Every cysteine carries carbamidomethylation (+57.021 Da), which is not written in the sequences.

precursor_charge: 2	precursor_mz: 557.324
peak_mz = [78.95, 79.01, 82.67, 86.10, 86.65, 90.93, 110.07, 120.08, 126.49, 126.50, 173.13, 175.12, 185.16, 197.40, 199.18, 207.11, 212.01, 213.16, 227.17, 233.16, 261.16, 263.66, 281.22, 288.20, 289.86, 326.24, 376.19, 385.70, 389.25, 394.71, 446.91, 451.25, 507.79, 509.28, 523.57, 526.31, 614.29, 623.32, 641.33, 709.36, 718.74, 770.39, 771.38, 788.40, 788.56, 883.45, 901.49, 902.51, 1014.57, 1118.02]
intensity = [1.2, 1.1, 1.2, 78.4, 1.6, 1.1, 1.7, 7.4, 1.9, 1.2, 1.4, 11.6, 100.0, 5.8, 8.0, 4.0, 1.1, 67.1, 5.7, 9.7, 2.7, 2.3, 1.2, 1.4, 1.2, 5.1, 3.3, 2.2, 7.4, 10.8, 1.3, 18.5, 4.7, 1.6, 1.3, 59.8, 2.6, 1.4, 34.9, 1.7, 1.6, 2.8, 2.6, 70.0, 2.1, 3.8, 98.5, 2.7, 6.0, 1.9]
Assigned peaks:
86.10: imm(L/I)
110.07: imm(H)
120.08: imm(F)
175.12: y1+
185.16: a2+
199.18: II-CO internal
213.16: b2+
227.17: II internal
233.16: IF-CO internal
261.16: IF internal
263.66: y4++
288.20: y2+
326.24: b3+
376.19: IFD internal
385.70: y6-H2O++
389.25: y3+
394.71: y6++
451.25: y7++
507.79: y8++
509.28: y4-NH3+
526.31: y4+
623.32: y5-H2O+
641.33: y5+
770.39: y6-H2O+
771.38: y6-NH3+
788.40: y6+
901.49: y7+
1014.57: y8+
Top hit: VIIFDHTIR (confidence 99%)
Mods: none
Chemical formula: C52H84N14O13
Monoisotopic mass: 1112.6342 Da
Bond coverage: 8 of 8
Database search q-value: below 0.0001
Stretches of unproven order: none

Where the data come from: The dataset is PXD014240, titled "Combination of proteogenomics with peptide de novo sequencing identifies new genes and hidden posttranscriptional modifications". In terms of species, the sample is from Sordaria macrospora. Proteins were digested with trypsin.